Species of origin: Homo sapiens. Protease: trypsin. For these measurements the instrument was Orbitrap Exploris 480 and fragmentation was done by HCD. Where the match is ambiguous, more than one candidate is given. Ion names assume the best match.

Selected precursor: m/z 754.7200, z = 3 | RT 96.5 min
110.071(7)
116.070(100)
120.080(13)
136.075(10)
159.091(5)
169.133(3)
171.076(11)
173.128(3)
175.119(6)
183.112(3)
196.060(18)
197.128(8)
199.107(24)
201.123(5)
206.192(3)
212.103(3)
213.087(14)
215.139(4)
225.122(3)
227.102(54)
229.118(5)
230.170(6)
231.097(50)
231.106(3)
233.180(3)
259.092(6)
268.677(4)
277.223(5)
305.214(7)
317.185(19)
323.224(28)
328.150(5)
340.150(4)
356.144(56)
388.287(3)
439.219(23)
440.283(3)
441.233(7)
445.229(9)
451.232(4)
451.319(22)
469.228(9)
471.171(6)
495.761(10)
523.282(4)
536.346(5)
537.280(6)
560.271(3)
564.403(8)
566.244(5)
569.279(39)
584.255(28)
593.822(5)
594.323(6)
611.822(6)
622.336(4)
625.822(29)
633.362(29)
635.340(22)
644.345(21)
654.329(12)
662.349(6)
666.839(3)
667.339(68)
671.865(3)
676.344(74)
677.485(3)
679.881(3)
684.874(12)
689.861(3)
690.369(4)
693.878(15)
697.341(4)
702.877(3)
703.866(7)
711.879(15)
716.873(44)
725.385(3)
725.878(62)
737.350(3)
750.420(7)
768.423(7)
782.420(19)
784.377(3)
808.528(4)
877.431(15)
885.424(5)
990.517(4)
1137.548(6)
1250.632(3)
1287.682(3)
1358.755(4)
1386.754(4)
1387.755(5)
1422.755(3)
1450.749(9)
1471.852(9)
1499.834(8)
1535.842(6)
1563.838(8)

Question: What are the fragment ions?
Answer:
116.07 y1
231.10 y2
633.36 b3
317.19 b3^2+
877.43 b5
439.22 b5^2+
990.52 b6
495.76 b6^2+
1137.55 b7
569.28 b7^2+
1250.63 b8
625.82 b8^2+
676.34 b9^2+
1450.75 b10
725.88 b10^2+
1563.84 b11
782.42 b11^2+
213.09 y2-18
584.26 y5-18
560.27 b7-18^2+
1287.68 b9-64
667.34 b9-18^2+
1386.75 b10-64
716.87 b10-18^2+
1499.83 b11-64
1422.76 a10
1535.84 a11
173.13 internal TV-28
183.11 internal TV-18
197.13 internal IT-18
199.11 internal PE-28
201.12 internal TV
215.14 internal IT
227.10 internal PE
229.12 internal DI
259.09 internal EE
356.14 internal PEE
469.23 internal IPEE
305.21 tag ion
1387.76 b10-64 iso1

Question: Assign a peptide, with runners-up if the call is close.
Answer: [+304.2071]-RGN[+0.9840]EDIM[+15.9949]ITVIPEEIDP [98%]

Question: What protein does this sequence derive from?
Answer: Serine protease HTRA1 (HTRA1, Q92743), residues 464 to 480.

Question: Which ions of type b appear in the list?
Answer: b3, b5, b6, b7, b8, b9, b10 and b11.

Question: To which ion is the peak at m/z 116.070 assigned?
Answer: m/z: 116.070 | Ion: y1 | Description: the last residue (P), charge 1+